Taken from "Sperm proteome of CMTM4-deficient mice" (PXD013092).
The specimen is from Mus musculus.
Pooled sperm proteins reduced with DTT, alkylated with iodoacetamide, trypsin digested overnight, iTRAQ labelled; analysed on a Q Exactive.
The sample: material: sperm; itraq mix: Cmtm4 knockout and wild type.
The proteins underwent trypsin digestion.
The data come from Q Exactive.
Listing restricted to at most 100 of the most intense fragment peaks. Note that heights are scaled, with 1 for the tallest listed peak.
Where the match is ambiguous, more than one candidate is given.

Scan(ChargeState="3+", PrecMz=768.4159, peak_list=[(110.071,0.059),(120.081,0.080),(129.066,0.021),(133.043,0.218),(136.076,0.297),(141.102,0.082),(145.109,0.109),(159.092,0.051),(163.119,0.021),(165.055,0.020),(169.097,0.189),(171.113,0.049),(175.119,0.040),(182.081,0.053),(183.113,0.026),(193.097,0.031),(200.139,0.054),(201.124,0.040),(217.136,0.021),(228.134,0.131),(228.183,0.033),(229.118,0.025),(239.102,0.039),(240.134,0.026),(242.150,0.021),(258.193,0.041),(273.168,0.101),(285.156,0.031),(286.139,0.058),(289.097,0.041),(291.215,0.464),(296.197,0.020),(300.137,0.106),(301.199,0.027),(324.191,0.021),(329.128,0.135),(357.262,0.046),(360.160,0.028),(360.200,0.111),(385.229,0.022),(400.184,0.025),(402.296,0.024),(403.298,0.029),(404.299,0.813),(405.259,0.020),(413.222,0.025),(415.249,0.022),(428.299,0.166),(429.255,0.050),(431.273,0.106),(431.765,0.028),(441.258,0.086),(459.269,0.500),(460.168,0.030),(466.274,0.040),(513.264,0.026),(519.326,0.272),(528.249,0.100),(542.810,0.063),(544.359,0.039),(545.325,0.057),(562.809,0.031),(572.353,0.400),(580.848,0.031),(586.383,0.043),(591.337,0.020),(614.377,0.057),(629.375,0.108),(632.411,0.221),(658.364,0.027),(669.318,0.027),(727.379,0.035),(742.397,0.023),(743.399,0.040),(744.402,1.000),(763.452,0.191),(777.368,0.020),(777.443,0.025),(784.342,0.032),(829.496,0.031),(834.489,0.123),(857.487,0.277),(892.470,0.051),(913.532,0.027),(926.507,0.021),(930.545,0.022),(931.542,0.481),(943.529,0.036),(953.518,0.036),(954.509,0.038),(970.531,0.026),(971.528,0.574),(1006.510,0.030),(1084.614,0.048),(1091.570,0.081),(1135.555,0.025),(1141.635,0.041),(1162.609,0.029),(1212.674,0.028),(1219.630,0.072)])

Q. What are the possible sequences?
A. (+144.10)-QSVIGDINIGAC(+57.02)PAMLDLK(+144.10)
How sure: almost certain, 99%

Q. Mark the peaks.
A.
  129.066 internal GA
  133.043 imm(C(cam))
  141.102 internal PA-28
  145.109 tag ion
  169.097 internal PA
  171.113 internal IG
  200.139 internal IN-28
  201.124 internal DI-28
  228.134 internal IN
  229.118 internal DI
  242.150 internal IGA
  273.168 b1
  285.156 internal NIG
  286.139 internal IGD
  289.097 internal GAC(+57.02)
  291.215 y1
  300.137 internal PAM
  329.128 internal AC(+57.02)P
  360.160 internal MLD
  360.200 b2
  400.184 internal GDIN
  404.299 y2
  413.222 internal PAML
  431.273 a3
  441.258 b3-18
  459.269 b3
  460.168 internal C(+57.02)PAM
  466.274 y7^2+
  519.326 y3
  528.249 internal PAMLD
  544.359 a4
  572.353 b4
  629.375 b5
  632.411 y4
  727.379 b6-17
  744.402 b6
  763.452 y5
  829.496 a7
  834.489 y6
  857.487 b7
  913.532 y7-18
  931.542 y7
  943.529 a8
  953.518 b8-18
  954.509 b8-17
  971.528 b8
  1084.614 b9
  1091.570 y8
  1141.635 b10
  1162.609 y9
  1212.674 b11
  1219.630 y10

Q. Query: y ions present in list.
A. y1, y2, y3, y4, y5, y6, y7, y8, y9 and y10.

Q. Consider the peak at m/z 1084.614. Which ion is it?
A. At m/z 1084.614: b9, corresponding to the first 9 residues (QSVIGDINI), charge 1+.

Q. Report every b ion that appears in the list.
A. b1, b2, b3, b4, b5, b6, b7, b8, b9, b10 and b11.